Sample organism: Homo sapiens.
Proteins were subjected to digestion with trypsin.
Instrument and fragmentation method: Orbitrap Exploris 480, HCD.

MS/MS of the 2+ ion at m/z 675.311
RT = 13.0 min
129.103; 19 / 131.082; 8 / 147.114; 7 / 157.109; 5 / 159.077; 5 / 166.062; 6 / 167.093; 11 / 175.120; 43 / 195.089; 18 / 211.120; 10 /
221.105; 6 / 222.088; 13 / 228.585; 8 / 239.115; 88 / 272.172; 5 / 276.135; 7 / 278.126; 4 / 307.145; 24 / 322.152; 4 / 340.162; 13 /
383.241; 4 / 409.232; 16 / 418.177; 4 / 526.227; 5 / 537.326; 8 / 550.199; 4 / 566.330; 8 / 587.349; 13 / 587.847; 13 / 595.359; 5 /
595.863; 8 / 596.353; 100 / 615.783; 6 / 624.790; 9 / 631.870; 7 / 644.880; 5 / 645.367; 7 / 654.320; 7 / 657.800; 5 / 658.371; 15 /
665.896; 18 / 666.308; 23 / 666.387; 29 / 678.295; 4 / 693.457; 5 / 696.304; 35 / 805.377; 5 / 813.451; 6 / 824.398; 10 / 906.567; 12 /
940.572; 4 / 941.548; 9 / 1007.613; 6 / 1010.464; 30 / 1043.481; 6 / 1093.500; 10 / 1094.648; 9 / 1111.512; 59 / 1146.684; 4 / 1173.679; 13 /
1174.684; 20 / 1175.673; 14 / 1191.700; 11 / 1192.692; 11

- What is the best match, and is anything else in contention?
  1. THTGEKPYEC[Carbamidomethyl]K (confidence 0.99)

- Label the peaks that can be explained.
  129.10: y1-H2O; 147.11: y1; 211.12: a2; 221.11: b2-H2O; 239.12: b2; 307.15: y2; 322.15: b3-H2O; 340.16: b3; 418.18: y3-H2O; 526.23: b5; 550.20: internal PYEC[Carbamidomethyl]; 615.78: y10-H2O^2; 624.79: y10^2; 654.32: b6; 666.31: parent-H2O^2; 678.30: y5-H2O; 696.30: y5; 824.40: y6; 1010.46: y8; 1043.48: b9; 1093.50: y9-H2O; 1111.51: y9

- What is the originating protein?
  Zinc finger protein 121 (ZNF121, P58317), residues 165 to 175; the same sequence is also encoded elsewhere (other genes: 48).